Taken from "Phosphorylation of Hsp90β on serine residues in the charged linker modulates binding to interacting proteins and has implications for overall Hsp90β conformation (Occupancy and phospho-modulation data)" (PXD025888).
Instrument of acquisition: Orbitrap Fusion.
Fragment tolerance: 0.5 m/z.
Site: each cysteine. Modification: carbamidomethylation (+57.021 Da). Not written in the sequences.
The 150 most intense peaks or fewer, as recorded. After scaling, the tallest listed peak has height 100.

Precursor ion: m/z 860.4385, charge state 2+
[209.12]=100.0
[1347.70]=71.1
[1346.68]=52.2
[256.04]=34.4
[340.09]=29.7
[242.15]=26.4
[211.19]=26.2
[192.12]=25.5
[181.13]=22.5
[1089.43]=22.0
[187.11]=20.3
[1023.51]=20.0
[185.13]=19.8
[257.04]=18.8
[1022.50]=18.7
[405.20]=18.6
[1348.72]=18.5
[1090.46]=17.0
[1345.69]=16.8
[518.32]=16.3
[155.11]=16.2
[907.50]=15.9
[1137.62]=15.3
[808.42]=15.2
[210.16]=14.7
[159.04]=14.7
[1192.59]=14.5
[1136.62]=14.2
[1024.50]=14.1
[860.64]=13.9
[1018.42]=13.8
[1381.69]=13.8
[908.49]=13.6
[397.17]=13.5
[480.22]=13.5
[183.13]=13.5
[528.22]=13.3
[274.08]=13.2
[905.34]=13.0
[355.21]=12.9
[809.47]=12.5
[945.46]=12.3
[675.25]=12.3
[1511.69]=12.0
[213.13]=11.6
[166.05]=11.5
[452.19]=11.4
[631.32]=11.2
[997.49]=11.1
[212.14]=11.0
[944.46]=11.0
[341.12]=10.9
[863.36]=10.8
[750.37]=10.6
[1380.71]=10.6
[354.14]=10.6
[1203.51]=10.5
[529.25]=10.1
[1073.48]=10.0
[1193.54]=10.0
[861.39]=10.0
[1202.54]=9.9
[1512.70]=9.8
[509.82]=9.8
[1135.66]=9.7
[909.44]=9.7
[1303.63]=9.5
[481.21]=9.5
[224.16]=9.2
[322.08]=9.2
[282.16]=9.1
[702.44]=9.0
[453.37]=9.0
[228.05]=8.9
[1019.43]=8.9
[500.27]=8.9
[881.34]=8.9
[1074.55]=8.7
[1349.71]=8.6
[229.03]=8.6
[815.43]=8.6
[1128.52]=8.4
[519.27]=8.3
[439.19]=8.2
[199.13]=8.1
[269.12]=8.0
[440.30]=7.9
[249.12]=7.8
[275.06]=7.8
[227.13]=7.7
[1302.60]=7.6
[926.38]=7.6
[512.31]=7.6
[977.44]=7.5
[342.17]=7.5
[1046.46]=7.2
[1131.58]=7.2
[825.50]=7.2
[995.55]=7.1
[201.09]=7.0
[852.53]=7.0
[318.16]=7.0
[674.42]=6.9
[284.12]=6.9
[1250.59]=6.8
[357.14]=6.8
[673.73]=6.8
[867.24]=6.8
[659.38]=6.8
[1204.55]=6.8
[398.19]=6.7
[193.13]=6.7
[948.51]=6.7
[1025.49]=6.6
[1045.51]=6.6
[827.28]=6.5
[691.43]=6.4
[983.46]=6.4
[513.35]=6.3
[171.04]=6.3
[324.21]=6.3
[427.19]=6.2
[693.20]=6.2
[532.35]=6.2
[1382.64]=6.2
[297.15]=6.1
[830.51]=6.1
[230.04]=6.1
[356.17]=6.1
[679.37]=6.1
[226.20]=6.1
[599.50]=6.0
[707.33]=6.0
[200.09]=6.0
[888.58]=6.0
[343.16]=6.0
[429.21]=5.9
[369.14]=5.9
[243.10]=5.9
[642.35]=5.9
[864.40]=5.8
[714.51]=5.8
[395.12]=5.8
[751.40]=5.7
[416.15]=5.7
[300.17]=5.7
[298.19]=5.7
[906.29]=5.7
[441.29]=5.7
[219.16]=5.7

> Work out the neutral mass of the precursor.
1718.862 Da, from (m/z − 1.00728) × 2.

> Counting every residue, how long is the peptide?
Peptide length = 15 residues.

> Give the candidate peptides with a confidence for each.
AHMGMFTELAILYSK(+8.01) - 99%

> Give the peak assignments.
155.11 (y1) | 181.13 (a2) | 209.12 (b2) | 224.16 (y2-H2O) | 242.15 (y2) | 322.08 (b3-H2O) | 340.09 (b3) | 369.14 (a4) | 397.17 (b4) | 405.20 (y3) | 500.27 (y4-H2O or a5) | 518.32 (y4) | 528.22 (b5) | 631.32 (y5) | 675.25 (b6) | 702.44 (y6) | 815.43 (y7) | 905.34 (b8) | 906.29 (b8 iso1) | 944.46 (y8) | 1018.42 (b9) | 1019.43 (b9 iso1) | 1045.51 (y9) | 1089.43 (b10) | 1090.46 (b10 iso1) | 1192.59 (y10) | 1193.54 (y10 iso1) | 1202.54 (b11) | 1380.71 (y12) | 1511.69 (y13) | 1512.70 (y13 iso1)

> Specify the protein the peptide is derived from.
Clathrin heavy chain 2 (CLTCL1, P53675), residues 1312 to 1326 (shared; other genes: 1).

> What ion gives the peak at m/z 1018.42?
The peak at m/z 1018.42 belongs to b9, i.e. the first 9 residues (AHMGMFTEL), charge 1+.